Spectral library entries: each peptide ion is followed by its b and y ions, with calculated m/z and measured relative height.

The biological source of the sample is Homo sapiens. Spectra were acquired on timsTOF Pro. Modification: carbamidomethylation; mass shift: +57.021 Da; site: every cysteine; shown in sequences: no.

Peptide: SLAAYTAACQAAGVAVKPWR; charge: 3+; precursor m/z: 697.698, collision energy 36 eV
201.123 = 16 <b2>
229.629 = 8 <y3²⁺>
272.160 = 79 <b3>
343.198 = 27 <b4>
361.198 = 6 <y2>
378.729 = 5 <y6²⁺>
456.774 = 6 <y8²⁺>
458.251 = 100 <y3>
492.293 = 13 <y9²⁺>
506.261 = 15 <b5>
527.811 = 5 <y10²⁺>
586.346 = 63 <y4>
591.841 = 9 <y11²⁺>
607.309 = 4 <b6>
671.856 = 28 <y12²⁺>
678.346 = 6 <b7>
685.414 = 35 <y5>
707.375 = 41 <y13²⁺>
742.893 = 75 <y14²⁺>
749.383 = 4 <b8>
756.452 = 77 <y6>
793.417 = 46 <y15²⁺>
855.520 = 21 <y7>
865.948 = 6 <b18²⁺>
874.949 = 61 <y16²⁺>
909.413 = 3 <b9>
910.467 = 19 <y17²⁺>
912.541 = 35 <y8>
945.986 = 24 <y18²⁺>
983.578 = 47 <y9>
1002.528 = 4 <y19²⁺>
1037.472 = 3 <b10>
1054.616 = 38 <y10>
1108.509 = 2 <b11>
1179.546 = 1 <b12>
1182.674 = 20 <y11>
1236.568 = 2 <b13>
1342.705 = 13 <y12>
1413.742 = 7 <y13>
1484.779 = 8 <y14>
1585.827 = 4 <y15>

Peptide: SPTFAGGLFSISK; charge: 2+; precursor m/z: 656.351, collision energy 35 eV
286.140 = 68 <b3>
347.229 = 75 <y3>
433.208 = 67 <b4>
434.261 = 45 <y4>
504.245 = 51 <b5>
581.329 = 81 <y5>
618.288 = 54 <b7>
694.413 = 100 <y6>
731.372 = 70 <b8>
751.435 = 19 <y7>
808.456 = 88 <y8>
878.441 = 76 <b9>
879.493 = 98 <y9>
965.473 = 66 <b10>
1026.562 = 42 <y10>
1127.609 = 40 <y11>

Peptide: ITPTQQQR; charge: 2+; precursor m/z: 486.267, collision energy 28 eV
215.139 = 71 <b2>
431.236 = 73 <y3>
541.298 = 49 <b5>
559.295 = 40 <y4>
660.342 = 78 <y5>
757.395 = 100 <y6>
858.443 = 30 <y7>